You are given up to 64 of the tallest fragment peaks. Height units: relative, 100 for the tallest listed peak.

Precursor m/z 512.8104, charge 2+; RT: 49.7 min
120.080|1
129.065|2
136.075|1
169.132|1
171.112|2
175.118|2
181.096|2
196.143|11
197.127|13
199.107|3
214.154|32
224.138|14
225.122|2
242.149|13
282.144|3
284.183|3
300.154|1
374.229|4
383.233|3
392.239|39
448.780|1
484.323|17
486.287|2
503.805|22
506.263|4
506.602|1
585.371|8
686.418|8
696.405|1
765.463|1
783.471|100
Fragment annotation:
- y7, 783.471
- y7^2, 392.239
- a2, 214.154
- parent-H2O^2, 503.805
- y4, 484.323
- b2-H2O, 224.138
- int. PV, 197.127
- b2, 242.149
- y5, 585.371
- y6, 686.418
- int. PTT-H2O, 282.144
- int. PT, 199.107
- y7-H2O^2, 383.233
- y5-H2O^2, 284.183
- b2-NH3, 225.122
- int. PT-CO, 171.112
- y1, 175.118
- int. PT-H2O, 181.096
- int. PV-CO, 169.132
- y7-H2O, 765.463
- y8^2, 448.780
- int. PTT, 300.154
Top candidate: QLPTTPVLR, confident
Calculated mass: 1023.6077 Da | Precursor error: -1.4 ppm | Share of listed intensity explained: 91% | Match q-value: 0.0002 | Source protein: Calcineurin-like phosphoesterase domain-containing protein (FGENESH: predicted gene_9.321, A0A0K3CHB6) | Protein positions: 303-311

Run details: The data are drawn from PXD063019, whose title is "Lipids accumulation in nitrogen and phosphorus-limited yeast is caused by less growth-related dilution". Organisms in this study: Yarrowia lipolytica and Rhodotorula toruloides. Digestion enzyme: trypsin. Frag. method: HCD.